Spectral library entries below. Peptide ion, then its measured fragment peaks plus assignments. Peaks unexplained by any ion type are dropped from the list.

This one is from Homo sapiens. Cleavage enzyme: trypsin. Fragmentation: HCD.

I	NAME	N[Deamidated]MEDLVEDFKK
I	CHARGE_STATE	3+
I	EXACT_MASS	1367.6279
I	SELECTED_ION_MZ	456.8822
Product m/z	Abundance	assignment
102.0554	23	E immonium
104.0532	16	M immonium
120.0809	17	F immonium
129.1023	84	y1-H2O
130.0863	14	y1-NH3
147.1127	22	y1
185.1647	14	int(LV-CO)
201.1233	85	int(DL-CO)
211.6416	6	y3^2
213.1597	6	int(LV)
217.0820	8	int(ED-CO)
219.0797	70	a2
227.0661	17	int(ED-H2O)
229.0640	10	b2-H2O
229.1182	29	int(DL)
233.0952	8	int(ME-CO)
245.0767	47	int(ED)
247.0745	25	b2
257.1971	3	y2-H2O
261.0903	7	int(ME)
269.1551	3	y4^2
275.2076	22	y2
276.1704	20	int(FK)
324.6712	15	y5-H2O^2
328.1864	3	int(DLV)
333.6761	3	y5^2
340.1477	8	int(EDL-H2O)
344.1447	8	int(VED)
358.1606	17	int(EDL)
376.1170	20	b3
383.2101	9	y6^2
392.1441	5	int(EDF)
422.2759	29	y3
439.7527	8	y7^2
473.1341	8	b4-H2O
489.2009	3	int(MEDL)
491.1440	29	b4
491.2131	3	int(VEDF)
497.2659	9	y8^2
520.2401	5	int(EDFK)
537.3032	35	y4
552.7820	24	y9-H2O^2
561.7874	11	y9^2
576.2333	7	a5
604.2281	17	b5
627.3072	7	y10^2
648.3350	27	y5-H2O
666.3455	100	y5
747.4000	3	y6-H2O
765.4140	56	y6
878.4977	17	y7
993.5245	12	y8
1122.5659	3	y9
END
Match probability: 99%

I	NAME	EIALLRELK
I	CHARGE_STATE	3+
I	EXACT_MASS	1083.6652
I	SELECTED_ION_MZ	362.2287
Product m/z	Abundance	assignment
129.1025	22	y1-H2O
130.0866	16	y1-NH3
147.1131	21	y1
157.1338	27	int(IA-CO)
185.1288	10	int(IA)
215.1390	19	a2
225.1238	4	b2-H2O
242.1866	2	y2-H2O
260.1970	24	y2
270.1934	2	int(LR)
296.1599	2	b3-H2O
319.2140	1	y8^3
329.7170	35	y5^2
386.2587	44	y6^2
399.2354	8	int(LRE)
421.7779	100	y7^2
454.3144	5	int(ALLR)
478.3235	1	y8^2
512.3203	14	int(LLRE)
527.3353	1	y4-H2O
545.3416	8	y4
640.4142	6	y5-H2O
641.4047	8	y5-NH3
658.4265	36	y5
668.4442	9	a6
696.4432	19	b6
771.5076	9	y6
END
Match probability: 99%

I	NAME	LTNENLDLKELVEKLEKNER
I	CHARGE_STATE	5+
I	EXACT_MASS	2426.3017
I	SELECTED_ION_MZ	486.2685
Product m/z	Abundance	assignment
175.1187	54	y1
187.1438	51	a2
197.1277	10	b2-H2O
198.0865	9	int(TN-H2O)
200.1391	21	int(NL-CO)
201.1229	27	int(LD-CO)
215.1384	42	b2
216.0974	34	int(TN)
226.0819	31	int(NE-H2O)
228.1333	11	int(NL)
229.1180	9	int(LD)
240.1335	42	int(KE-H2O)
242.1858	20	int(LK)
243.1332	15	int(EL)
244.0920	32	int(NE)
258.1439	14	int(KE)
304.1606	9	y2
342.2020	9	int(LDL)
343.1618	9	int(NLD)
371.2291	15	int(LKE)
394.7155	23	y6^2
418.2031	29	y3
458.7628	52	y7^2
470.2985	12	int(LDLK)
505.6219	34	y12^3
514.2791	28	y8-H2O^2
523.2841	53	y8^2
543.3155	38	y13^3
546.2968	44	y4
572.8181	51	y9^2
581.6574	35	y14^3
619.3499	35	y15^3
629.3608	44	y10^2
657.3726	16	y16^3
675.3386	73	y5
693.8814	100	y11^2
757.9307	46	y12^2
788.4247	84	y6
814.4723	28	y13^2
916.5214	33	y7
END
Match probability: 99%

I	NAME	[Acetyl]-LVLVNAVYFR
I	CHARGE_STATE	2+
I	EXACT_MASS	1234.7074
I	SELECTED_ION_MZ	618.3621
Product m/z	Abundance	assignment
112.0871	4	R-NH3 immonium
120.0809	85	F immonium
128.1070	100	a1
136.0756	46	Y immonium
158.0920	10	y1-NH3
175.1194	49	y1
185.1646	18	int(VL-CO)
186.0876	4	int(NA)
213.1595	15	int(VL)
214.1184	4	int(VN)
227.1754	97	a2
237.1592	9	b2-H2O
255.1702	72	b2
263.1386	9	int(VY)
285.1551	17	int(VNA)
305.1580	6	y2-NH3
322.1873	5	y2
327.2010	4	int(LVN)
368.2531	12	b3
398.2406	9	int(LVNA)
468.2232	10	y3-NH3
485.2474	11	y3
584.3216	10	y4
655.3558	15	y5
752.3670	10	y6-NH3
769.3998	53	y6
868.4660	39	y7
981.5506	69	y8
1080.6229	4	y9
END
Match probability: 99%